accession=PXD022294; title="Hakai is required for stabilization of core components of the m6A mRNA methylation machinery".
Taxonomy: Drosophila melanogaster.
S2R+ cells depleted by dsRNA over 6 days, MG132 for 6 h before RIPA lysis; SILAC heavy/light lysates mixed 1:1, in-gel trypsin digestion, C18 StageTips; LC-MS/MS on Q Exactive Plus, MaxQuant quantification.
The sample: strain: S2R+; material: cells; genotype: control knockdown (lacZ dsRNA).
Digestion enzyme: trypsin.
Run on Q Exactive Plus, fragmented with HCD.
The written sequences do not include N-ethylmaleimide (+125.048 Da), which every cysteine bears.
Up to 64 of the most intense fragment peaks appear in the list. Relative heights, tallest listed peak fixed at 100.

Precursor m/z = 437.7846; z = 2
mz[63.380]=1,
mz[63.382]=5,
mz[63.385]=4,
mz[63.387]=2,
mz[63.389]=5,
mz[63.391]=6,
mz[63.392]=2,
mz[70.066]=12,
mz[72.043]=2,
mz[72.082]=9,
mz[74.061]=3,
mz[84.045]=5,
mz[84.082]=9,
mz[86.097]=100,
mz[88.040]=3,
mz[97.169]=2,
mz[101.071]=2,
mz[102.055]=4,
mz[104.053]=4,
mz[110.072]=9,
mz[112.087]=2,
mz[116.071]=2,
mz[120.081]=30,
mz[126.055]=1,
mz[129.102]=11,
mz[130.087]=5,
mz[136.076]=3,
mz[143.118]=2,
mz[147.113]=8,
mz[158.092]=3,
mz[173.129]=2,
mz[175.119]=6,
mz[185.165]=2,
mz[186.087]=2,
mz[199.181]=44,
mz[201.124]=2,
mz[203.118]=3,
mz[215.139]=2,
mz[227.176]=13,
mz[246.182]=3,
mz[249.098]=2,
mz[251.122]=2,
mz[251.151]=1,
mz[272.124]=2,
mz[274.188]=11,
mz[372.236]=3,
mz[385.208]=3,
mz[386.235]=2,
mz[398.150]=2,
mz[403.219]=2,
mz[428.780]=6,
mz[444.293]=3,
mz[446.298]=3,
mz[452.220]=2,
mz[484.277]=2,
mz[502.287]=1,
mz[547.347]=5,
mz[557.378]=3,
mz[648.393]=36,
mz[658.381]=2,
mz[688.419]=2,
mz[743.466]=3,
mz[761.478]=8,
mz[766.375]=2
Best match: LLTTSLVK (prob. 99%)
Precursor error: +1.3 ppm | Cleavages seen: 6 of 7 | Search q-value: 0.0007 | Observed mass: 873.555 Da | Stretches of unproven order: S5-L6
Explained peaks:
- 147.113: y1
- 246.182: y2
- 446.298: y4
- 547.347: y5
- 648.393: y6
- 761.478: y7
- 227.176: b2
- 129.102: y1-18
- 130.087: y1-17
- 215.139: y4-17^2
- 743.466: y7-18
- 372.236: y7-18^2
- 199.181: a2
- 428.780: p-18^2
- 173.129: SL-28 internal
- 201.124: SL internal
- 403.219: LTTS internal
- 72.082: imm. V
- 74.061: imm. T
- 84.082: imm. K-17
- 86.097: imm. L/I